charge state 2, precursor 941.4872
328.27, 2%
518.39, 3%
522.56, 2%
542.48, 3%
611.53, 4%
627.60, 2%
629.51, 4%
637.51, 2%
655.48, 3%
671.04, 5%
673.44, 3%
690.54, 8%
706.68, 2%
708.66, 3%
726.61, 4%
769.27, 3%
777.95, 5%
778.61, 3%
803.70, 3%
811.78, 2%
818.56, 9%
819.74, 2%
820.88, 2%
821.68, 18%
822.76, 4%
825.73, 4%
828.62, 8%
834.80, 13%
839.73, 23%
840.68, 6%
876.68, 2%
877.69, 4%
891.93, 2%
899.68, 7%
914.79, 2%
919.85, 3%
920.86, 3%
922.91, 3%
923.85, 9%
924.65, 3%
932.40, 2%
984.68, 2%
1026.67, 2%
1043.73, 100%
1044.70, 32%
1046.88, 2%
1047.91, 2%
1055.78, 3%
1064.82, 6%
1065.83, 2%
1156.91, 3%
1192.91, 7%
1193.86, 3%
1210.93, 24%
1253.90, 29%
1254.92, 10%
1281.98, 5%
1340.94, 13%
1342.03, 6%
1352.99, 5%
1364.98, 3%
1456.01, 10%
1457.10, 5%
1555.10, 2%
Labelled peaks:
| m/z | ion |
|---|---|
| 518.39 | y4 |
| 690.54 | y6 |
| 818.56 | y7 |
| 1043.73 | y10 |
| 522.56 | y10^2 |
| 1156.91 | y11 |
| 1253.90 | y12 |
| 627.60 | y12^2 |
| 1340.94 | y13 |
| 671.04 | y13^2 |
| 1456.01 | y14 |
| 1555.10 | y15 |
| 834.80 | y16^2 |
| 542.48 | b5 |
| 629.51 | b6 |
| 726.61 | b7 |
| 839.73 | b8 |
| 1064.82 | b11 |
| 1192.91 | b12 |
| 1364.98 | b14 |
| 673.44 | y6-NH3 |
| 1026.67 | y10-NH3 |
| 611.53 | b6-H2O |
| 708.66 | b7-H2O |
| 821.68 | b8-H2O |
| 1046.88 | b11-H2O |
| 811.78 | a8 |
| 819.74 | y7+i |
| 822.76 | b8-H2O+i |
| 840.68 | b8+i |
| 1044.70 | y10+i |
| 1065.83 | b11+i |
| 1193.86 | b12+i |
| 1254.92 | y12+i |
| 1342.03 | y13+i |
| 1457.10 | y14+i |
Rank 1: TIIVDSPLPGAQGDSQQR - 0.99
PTMs: none
Matched intensity: 75%
From protein: Phospholipase D (SELMODRAFT_186850, D8TAE8)
Organism: Selaginella moellendorffii

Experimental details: Sample: Selaginella moellendorffii. Experimental condition: run type: fraction series; material: green tissue; extract: native protein extract, size exclusion chromatography; fraction: SEC fraction 20. Proteolysis: trypsin. Which instrument? Orbitrap Fusion Lumos. Low-resolution MS/MS; allow 0.5 m/z on fragment masses.